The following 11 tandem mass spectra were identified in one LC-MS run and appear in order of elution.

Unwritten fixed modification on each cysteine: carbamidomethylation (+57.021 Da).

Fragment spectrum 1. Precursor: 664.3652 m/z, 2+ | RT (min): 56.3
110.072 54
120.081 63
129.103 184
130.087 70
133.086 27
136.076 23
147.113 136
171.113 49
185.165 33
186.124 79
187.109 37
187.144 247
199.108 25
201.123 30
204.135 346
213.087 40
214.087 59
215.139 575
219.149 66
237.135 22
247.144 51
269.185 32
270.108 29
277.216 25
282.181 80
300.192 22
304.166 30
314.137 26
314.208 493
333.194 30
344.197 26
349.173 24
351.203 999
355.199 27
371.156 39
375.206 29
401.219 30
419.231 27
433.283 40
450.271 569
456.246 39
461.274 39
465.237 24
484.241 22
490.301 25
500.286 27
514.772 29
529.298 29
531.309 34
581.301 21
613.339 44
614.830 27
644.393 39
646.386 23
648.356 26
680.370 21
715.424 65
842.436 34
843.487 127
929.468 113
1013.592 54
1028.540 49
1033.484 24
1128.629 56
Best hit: VSLVSGHSVLSDK, 90%
Species: Helicobacter cinaedi
Order not shown by the fragments: G6-H7, S8-L10, S11-D12
Interpreted peaks:
110.07 Imm-H
129.10 y1-H2O
130.09 y1-NH3
147.11 y1
187.11 b2
282.18 b3-H2O
300.19 b3
349.17 y3
465.24 y9^2
514.77 y10^2
614.83 y12^2
648.36 y6
680.37 b7
842.44 y8
929.47 y9
1028.54 y10

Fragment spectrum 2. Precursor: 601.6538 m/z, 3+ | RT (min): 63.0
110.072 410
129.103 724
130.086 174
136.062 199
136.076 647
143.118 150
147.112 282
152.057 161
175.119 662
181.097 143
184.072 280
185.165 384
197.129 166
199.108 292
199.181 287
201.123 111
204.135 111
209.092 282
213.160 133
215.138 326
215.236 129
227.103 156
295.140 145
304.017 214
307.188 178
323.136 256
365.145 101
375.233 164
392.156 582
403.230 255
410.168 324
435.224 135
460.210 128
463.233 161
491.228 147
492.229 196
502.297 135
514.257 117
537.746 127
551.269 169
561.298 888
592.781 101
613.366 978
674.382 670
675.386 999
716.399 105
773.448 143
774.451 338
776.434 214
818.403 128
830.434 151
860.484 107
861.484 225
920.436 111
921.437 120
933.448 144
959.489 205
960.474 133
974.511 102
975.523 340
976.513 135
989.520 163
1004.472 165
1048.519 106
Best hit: LIHKDYQEYPILDR, 90%
Species: Helicobacter cinaedi
Order not shown by the fragments: L1-E8, P10-I11, L12-D13
Interpreted peaks:
110.07 Imm-H
136.08 Imm-Y
175.12 y1
199.18 a2
307.19 y5^2
403.23 y3
514.26 b8^2
613.37 y5
776.43 y6
Probable co-eluting peptide: EPGGSVIGESLR, 2+, precursor 600.82. Ions: b2 227.10, y3 375.23, y5 561.30, y6 674.38, y7 773.45, y8 860.48

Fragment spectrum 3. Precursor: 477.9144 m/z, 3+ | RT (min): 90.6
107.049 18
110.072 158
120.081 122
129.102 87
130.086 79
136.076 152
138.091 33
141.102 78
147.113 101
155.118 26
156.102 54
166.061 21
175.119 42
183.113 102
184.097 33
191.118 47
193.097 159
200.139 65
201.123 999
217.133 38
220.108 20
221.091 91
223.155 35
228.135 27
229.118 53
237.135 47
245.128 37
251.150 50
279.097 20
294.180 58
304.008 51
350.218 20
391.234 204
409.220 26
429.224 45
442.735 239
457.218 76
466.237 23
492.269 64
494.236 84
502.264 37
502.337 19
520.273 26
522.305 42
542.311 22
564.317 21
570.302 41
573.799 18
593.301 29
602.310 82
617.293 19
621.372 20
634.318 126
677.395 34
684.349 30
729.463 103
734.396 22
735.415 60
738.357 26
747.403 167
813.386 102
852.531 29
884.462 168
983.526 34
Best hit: DLGYVHINEPFK, 99%
Species: Helicobacter cinaedi
Order not shown by the fragments: D1-L2
Interpreted peaks:
110.07 Imm-H
120.08 Imm-F
129.10 y1-H2O
130.09 y1-NH3
136.08 Imm-Y
147.11 y1
193.10 internal GY-CO
200.14 internal IN-CO
201.12 a2
217.13 internal PF-CO
221.09 internal GY
223.16 internal HI-CO
228.14 internal IN
229.12 b2
237.14 internal VH
245.13 internal PF
251.15 internal HI
294.18 y2
350.22 internal VHI
391.23 y3
442.74 y7^2
457.22 internal GYVH
492.27 y8^2
494.24 internal HINE
502.26 y4-H2O
520.27 y4
573.80 y9^2
593.30 y10-H2O^2
602.31 y10^2
617.29 y5-NH3
634.32 y5
747.40 y6
884.46 y7
983.53 y8

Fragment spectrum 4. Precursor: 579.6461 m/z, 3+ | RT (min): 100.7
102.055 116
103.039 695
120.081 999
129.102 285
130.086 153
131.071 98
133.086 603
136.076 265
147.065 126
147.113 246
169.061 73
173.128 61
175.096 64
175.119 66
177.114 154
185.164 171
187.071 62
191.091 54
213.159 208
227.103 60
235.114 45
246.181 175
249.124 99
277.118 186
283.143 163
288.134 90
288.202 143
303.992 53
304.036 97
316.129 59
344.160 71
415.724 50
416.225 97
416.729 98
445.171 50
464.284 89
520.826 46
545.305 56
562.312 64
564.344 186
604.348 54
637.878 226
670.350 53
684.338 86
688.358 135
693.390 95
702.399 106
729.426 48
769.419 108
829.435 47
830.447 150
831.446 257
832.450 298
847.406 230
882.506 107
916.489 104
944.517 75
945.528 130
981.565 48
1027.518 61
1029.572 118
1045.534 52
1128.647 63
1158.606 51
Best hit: EGFEFSISRPEVIVK, 99%
Order not shown by the fragments: E1-G2, S8-I13
Interpreted peaks:
102.06 a1
120.08 Imm-F
129.10 y1-H2O
130.09 y1-NH3
147.11 y1
169.06 b2-H2O
187.07 b2
246.18 y2
316.13 b3-H2O
445.17 b4-H2O
464.28 y8^2
520.83 y9^2
564.34 y10^2
637.88 y11^2
693.39 y12-H2O^2
702.40 y12^2

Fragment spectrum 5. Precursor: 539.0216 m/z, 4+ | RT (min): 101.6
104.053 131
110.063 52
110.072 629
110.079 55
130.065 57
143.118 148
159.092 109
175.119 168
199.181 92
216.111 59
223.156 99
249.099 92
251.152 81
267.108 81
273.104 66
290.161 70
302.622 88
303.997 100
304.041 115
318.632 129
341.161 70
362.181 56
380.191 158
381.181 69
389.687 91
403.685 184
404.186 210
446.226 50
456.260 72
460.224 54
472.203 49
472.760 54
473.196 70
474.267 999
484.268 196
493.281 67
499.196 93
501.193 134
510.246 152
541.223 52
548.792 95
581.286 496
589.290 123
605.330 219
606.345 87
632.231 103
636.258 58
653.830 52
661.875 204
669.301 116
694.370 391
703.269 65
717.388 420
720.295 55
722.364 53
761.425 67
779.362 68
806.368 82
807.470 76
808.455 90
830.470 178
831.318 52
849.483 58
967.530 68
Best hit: MPGWCAQLLEHIKDPTTR, 99%
Species: Helicobacter cinaedi
Order not shown by the fragments: M1-W4, P15-T17
Interpreted peaks:
104.05 Imm-M
110.07 Imm-H
159.09 Imm-W
175.12 y1
223.16 internal HI-CO
249.10 internal EH-H2O
251.15 internal HI
267.11 internal EH
341.16 internal PGW
362.18 internal LEH-H2O
380.19 internal LEH
456.26 y4-H2O
472.20 b4
474.27 y4
484.27 y8^2
501.19 internal PGWC
548.79 y9^2
589.29 y5
605.33 y10^2
632.23 b5
661.88 y11^2
703.27 b6
717.39 y6
761.43 y13^2
830.47 y7
831.32 b7
967.53 y8
Probable co-eluting peptide: GIHTMEHLIAGFMR, 3+, precursor 538.27. Ions: y4 510.25, y5 581.29, b6 669.30, y6 694.37

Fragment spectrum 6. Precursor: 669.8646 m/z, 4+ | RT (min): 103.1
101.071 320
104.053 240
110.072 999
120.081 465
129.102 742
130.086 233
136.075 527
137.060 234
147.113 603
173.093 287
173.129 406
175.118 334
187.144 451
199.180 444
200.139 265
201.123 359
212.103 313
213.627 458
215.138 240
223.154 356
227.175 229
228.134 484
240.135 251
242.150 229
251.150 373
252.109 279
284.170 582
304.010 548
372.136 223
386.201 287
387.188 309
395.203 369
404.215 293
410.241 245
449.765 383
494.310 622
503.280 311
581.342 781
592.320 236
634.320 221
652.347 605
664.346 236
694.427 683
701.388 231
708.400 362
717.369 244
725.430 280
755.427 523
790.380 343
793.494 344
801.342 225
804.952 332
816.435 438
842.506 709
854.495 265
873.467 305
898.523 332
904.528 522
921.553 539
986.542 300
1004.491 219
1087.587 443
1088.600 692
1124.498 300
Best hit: QKGIIANPNCSTIQMVQVLSPLHK, 90%
Species: Helicobacter cinaedi
Order not shown by the fragments: Q1-N7, P8-V16, P21-L22
Interpreted peaks:
101.07 a1
104.05 Imm-M
110.07 Imm-H
120.08 b2-H2O^2
129.10 y1-H2O
130.09 y1-NH3
147.11 y1
240.14 b2-NH3
284.17 y2
372.14 internal PNC
410.24 b4-NH3
494.31 y4
581.34 y5
694.43 y6
708.40 b7-NH3
725.43 b7
793.49 y7
904.53 y8-NH3
921.55 y8

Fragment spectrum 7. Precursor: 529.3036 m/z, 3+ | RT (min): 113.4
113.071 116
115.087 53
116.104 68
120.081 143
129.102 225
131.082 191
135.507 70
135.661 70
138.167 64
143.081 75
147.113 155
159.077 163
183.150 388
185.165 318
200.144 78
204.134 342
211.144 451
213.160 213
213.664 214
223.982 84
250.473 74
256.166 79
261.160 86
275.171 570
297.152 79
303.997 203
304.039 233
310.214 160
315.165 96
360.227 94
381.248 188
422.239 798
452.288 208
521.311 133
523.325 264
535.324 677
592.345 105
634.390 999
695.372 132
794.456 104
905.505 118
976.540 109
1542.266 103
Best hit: GTPIVAAADGVVIFAGK, 99%
Order not shown by the fragments: G1-T2, P3-A7, D9-V11
Interpreted peaks:
115.09 internal AA-CO
120.08 Imm-F
129.10 y1-H2O
131.08 a2
143.08 internal AA
147.11 y1
159.08 b2
183.15 internal PI-CO
185.17 internal IV-CO
204.13 y2
211.14 internal PI
213.16 internal IV
256.17 internal GVV
261.16 internal IF
275.17 y3
310.21 internal PIV
360.23 internal VIF
381.25 internal PIVA
422.24 y4
452.29 internal PIVAA
521.31 b6-H2O
523.33 internal PIVAAA
535.32 y5
592.35 b7-H2O
634.39 y6
905.51 y9
976.54 y10

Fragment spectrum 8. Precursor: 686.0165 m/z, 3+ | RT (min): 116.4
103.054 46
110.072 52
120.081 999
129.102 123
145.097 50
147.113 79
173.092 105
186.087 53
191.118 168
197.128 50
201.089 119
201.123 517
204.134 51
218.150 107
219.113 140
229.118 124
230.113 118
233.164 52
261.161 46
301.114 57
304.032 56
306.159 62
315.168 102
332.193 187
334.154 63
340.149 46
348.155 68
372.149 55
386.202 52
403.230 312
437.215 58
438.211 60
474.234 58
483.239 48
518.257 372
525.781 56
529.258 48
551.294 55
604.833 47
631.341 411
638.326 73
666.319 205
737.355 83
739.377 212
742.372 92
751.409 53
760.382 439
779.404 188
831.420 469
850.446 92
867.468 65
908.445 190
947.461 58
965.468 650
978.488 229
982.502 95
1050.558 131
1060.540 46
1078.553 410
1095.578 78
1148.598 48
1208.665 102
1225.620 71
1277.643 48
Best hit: DLTQAHLEGIFAELDANAK, 99%
Species: Helicobacter cinaedi
Order not shown by the fragments: D1-L2, T3-A5
Interpreted peaks:
110.07 Imm-H
120.08 Imm-F
129.10 y1-H2O
147.11 y1
186.09 internal AN
191.12 internal FA-CO
201.12 a2
218.15 y2
219.11 internal FA
229.12 b2
230.11 internal TQ
233.16 internal IF-CO
261.16 internal IF
301.11 internal DAN
315.17 y3-NH3
332.19 y3
348.16 internal FAE
372.15 internal DANA
386.20 y4-NH3
403.23 y4
437.22 internal HLEG
438.21 internal TQAH
474.23 b9-H2O^2
483.24 b9^2
518.26 y5
529.26 b5
631.34 y6
638.33 a6
666.32 b6
742.37 y7-H2O
751.41 a7
760.38 y7
779.40 b7
831.42 y8
908.45 b8
947.46 b9-H2O
965.47 b9
978.49 y9
1050.56 a10
1060.54 b10-H2O
1078.55 b10
1148.60 y11
1225.62 b11
1277.64 y12
Probable co-eluting peptide: ATTQWFILLDKPFYQGK, 3+, precursor 686.03. Ions: b2 173.09, y2 204.13, y6 739.38, y7 867.47, y8 982.50, y9 1095.58, y10 1208.67

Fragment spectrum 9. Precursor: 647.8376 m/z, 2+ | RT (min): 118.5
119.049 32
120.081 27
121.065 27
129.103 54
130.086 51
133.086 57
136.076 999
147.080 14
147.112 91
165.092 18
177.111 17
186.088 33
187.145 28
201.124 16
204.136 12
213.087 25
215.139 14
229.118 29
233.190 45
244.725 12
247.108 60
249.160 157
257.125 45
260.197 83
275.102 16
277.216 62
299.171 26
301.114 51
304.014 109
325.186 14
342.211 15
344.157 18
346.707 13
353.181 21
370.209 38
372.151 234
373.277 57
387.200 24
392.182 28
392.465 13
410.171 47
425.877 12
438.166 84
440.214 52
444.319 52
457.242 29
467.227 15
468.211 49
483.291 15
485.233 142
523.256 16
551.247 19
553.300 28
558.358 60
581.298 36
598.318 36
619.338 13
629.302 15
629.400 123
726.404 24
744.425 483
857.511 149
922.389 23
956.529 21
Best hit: [Gln->pyro-Glu]-QYYIDANALLK, 99%
Species: Helicobacter cinaedi
Order not shown by the fragments: Q1-Y2
Interpreted peaks:
129.10 y1-H2O
130.09 y1-NH3
136.08 Imm-Y
147.11 y1
186.09 internal AN
201.12 internal ID-CO
229.12 internal ID
247.11 a2
257.13 internal ANA
260.20 y2
275.10 b2
299.17 internal NAL
301.11 internal DAN
370.21 internal ANAL
372.15 internal DANA
373.28 y3
392.18 internal YID
410.17 a3
438.17 b3
440.21 internal YYI
444.32 y4
523.26 a4
551.25 b4
558.36 y5
629.40 y6
726.40 y7-H2O
744.43 y7
857.51 y8
922.39 b8

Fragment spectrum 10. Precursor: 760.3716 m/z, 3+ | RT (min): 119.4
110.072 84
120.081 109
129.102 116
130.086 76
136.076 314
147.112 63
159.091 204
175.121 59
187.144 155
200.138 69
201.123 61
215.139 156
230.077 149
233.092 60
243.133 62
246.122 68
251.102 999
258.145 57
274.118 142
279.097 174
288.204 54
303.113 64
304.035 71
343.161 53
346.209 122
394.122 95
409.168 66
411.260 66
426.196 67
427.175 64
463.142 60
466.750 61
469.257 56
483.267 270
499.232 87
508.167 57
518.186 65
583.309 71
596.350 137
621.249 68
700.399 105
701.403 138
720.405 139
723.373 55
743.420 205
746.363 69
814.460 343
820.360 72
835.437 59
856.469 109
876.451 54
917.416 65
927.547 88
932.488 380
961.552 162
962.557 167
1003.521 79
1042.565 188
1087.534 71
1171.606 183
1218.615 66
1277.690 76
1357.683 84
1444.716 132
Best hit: DYDNLTLSWEDIAFLHAQK, 99%
Species: Helicobacter cinaedi
Order not shown by the fragments: D1-Y2, T6-L7, A17-Q18
Interpreted peaks:
110.07 Imm-H
120.08 Imm-F
129.10 y1-H2O
130.09 y1-NH3
136.08 Imm-Y
147.11 y1
159.09 Imm-W
187.14 internal LT-CO
201.12 internal LS
215.14 internal LT
230.08 internal DN
246.12 internal SW-CO
251.10 a2
258.15 y2-NH3
274.12 internal SW
279.10 b2
343.16 internal DNL
346.21 y3
394.12 b3
469.26 internal AFLH
483.27 y4
508.17 b4
518.19 internal SWED
596.35 y5
621.25 b5
743.42 y6
814.46 y7
927.55 y8
1042.57 y9
1171.61 y10
1357.68 y11
1444.72 y12
Probable co-eluting peptide: TTPESLGVYLGSAAPDLSTMIR, 3+, precursor 760.39. Ions: y2 288.20, y6 720.41, y7 835.44, y8 932.49, y9 1003.52, y12 1218.62

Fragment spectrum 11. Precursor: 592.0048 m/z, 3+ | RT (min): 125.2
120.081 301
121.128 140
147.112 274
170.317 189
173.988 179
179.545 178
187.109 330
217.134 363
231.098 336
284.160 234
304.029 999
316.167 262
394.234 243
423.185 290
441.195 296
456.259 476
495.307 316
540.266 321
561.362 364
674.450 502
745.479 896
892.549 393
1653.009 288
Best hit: EELSVLNPFALSTLIK, 90%
Species: Helicobacter cinaedi
Order not shown by the fragments: E1-N7, S12-I15
Interpreted peaks:
120.08 Imm-F
147.11 y1
187.11 internal SV
231.10 a2
316.17 internal PFA
441.20 b4-H2O
495.31 y9^2
540.27 b5-H2O
561.36 y5
674.45 y6
745.48 y7
892.55 y8

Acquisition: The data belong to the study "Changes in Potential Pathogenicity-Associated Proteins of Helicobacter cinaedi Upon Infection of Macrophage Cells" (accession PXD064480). The analysed material came from Helicobacter cinaedi CCUG 18818 = ATCC BAA-847. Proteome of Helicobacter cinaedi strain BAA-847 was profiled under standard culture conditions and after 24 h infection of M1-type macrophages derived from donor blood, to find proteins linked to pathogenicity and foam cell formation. Digestion: trypsin. MS instrument: Q Exactive HF.